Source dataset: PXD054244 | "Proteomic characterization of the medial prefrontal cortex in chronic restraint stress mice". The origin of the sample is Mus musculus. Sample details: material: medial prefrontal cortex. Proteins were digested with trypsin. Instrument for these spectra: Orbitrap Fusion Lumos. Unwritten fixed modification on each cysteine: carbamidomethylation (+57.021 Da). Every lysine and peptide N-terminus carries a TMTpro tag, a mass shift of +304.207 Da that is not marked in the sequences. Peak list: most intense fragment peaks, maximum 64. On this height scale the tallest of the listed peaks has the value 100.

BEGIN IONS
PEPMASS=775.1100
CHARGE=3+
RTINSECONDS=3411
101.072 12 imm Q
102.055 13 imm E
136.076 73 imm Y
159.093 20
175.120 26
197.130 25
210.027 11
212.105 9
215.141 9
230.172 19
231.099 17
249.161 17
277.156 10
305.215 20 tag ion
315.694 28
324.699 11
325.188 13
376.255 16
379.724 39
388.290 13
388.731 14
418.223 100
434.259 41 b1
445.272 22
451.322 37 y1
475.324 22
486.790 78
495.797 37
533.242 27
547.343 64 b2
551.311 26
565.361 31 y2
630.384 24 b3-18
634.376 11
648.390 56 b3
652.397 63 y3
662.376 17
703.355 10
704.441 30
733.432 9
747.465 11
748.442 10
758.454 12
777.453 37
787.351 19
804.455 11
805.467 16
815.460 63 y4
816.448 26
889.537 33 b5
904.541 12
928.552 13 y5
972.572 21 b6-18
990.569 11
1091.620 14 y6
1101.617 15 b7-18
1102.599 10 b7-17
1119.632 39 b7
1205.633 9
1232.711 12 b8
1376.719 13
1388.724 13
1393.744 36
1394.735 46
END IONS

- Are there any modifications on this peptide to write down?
  No, none to report.

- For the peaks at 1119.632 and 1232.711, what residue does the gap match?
  Measured gap 113.079 versus residue mass 113.084: a match to leucine or isoleucine (L/I).

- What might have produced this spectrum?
  ELTQLTELYLYSNK (99%)

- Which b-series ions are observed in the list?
  b1, b2, b3, b5, b7 and b8.

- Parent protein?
  Leucine-rich repeat protein SHOC-2 (Shoc2, O88520), residues 121 to 134.